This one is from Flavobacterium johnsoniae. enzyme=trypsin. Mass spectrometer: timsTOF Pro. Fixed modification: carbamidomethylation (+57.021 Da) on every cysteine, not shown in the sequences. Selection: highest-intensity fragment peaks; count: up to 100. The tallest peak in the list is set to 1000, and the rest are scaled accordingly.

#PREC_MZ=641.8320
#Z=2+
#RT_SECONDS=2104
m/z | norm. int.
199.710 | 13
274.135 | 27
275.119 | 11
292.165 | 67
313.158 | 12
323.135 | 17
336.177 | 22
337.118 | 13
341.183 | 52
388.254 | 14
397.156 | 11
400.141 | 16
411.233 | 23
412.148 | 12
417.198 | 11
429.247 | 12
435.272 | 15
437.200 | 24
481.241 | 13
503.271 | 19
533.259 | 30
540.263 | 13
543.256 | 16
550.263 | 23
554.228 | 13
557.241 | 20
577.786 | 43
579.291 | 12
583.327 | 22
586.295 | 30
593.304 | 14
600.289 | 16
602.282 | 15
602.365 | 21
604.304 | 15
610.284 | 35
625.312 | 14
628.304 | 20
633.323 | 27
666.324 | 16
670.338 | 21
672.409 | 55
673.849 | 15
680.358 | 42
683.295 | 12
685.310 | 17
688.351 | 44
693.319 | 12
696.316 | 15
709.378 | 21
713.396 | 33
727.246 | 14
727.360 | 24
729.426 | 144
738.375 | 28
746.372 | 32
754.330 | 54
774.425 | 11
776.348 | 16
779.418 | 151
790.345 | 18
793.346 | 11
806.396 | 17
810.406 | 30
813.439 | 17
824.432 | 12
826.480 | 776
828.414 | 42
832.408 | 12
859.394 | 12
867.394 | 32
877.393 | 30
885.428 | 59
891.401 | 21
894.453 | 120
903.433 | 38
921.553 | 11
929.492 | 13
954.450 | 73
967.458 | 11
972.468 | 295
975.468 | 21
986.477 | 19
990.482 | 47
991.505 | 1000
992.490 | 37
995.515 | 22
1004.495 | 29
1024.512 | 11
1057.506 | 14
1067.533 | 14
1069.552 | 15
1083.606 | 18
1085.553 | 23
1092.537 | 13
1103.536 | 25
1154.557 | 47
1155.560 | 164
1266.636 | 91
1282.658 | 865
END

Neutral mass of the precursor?
Neutral mass: 1281.649 Da; formula: (m/z − 1.00728) × 2.

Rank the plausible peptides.
KYPDACLLFR (98%)

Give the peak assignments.
292.165 is b2, 435.272 is y3, 481.241 is b8^2, 557.241 is internal PDACL, 577.786 is y9^2, 633.323 is p-NH3^2, 779.418 is y6, 894.453 is y7, 991.505 is y8, 1154.557 is y9, 1282.658 is p

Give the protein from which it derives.
DNA mismatch repair protein MutS (mutS, A5FJ63), residues 23 to 32.